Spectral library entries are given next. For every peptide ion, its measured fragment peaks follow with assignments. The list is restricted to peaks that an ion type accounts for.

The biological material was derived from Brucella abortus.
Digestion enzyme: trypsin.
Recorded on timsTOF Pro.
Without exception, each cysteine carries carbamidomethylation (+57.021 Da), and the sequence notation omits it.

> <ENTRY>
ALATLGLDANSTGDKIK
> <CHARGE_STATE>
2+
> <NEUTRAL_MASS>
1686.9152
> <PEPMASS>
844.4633
339.20 ... 49 b4-H2O, 357.21 ... 10 b4, 486.29 ... 4 y4-NH3, 509.31 ... 15 b6-H2O, 527.32 ... 16 b6, 560.34 ... 12 y5, 601.31 ... 6 y12-NH3++, 609.83 ... 7 y12++,
666.36 ... 10 y13++, 737.42 ... 4 b8-H2O, 752.41 ... 8 y15++, 755.43 ... 13 b8, 762.91 ... 5 b16-NH3++, 808.46 ... 4 b9-H2O, 862.45 ... 14 y8, 933.50 ... 7 y9,
1027.54 ... 5 b11, 1048.53 ... 17 y10, 1218.63 ... 29 y12, 1283.60 ... 4 b14-NH3, 1331.73 ... 5 y13, 1687.93 ... 100 prec
Match confidence: high, 99%